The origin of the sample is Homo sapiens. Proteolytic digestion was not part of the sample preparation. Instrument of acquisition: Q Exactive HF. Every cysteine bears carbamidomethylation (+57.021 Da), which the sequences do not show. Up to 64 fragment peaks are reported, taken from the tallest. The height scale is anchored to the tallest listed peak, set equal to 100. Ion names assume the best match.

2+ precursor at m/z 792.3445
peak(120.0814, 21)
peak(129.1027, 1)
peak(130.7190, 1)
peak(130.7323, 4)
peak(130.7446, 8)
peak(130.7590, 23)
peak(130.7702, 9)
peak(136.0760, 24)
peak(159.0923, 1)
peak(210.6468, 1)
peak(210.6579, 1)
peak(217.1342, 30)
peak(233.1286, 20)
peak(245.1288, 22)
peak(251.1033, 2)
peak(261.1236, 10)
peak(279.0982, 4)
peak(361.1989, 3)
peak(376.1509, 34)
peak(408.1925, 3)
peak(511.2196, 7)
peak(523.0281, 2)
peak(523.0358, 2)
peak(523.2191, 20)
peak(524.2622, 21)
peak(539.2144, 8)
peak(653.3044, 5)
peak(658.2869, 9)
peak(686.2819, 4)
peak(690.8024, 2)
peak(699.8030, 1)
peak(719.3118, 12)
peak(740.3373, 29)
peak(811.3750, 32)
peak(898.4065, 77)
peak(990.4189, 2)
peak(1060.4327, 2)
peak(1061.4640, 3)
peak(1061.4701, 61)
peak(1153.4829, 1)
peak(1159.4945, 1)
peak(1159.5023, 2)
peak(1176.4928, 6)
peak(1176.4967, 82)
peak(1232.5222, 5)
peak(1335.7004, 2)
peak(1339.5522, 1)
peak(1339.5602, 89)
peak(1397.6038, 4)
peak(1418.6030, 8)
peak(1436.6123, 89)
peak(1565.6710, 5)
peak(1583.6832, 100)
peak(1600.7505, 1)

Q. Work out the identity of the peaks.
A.
361.1989,y2
524.2622,y3
653.3044,y4
740.3373,y5
811.3750,y6
898.4065,y7
1061.4701,y8
1176.4967,y9
1339.5602,y10
1436.6123,y11
245.1288,b2
408.1925,b3
523.2191,b4
686.2819,b5
1060.4327,b9
1418.6030,y11-18
217.1342,a2
658.2869,a5
1583.6832,precursor
233.1286,internal PY-28
251.1033,internal YS
261.1236,internal PY
279.0982,internal YD
376.1509,internal PYD
539.2144,internal PYDY
120.0814,imm F
136.0760,imm Y
159.0923,imm W

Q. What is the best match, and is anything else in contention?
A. FPYDYSASEYRW
P(correct): 99%

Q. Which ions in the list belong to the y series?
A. y2, y3, y4, y5, y6, y7, y8, y9, y10 and y11.

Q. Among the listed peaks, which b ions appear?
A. b2, b3, b4, b5 and b9.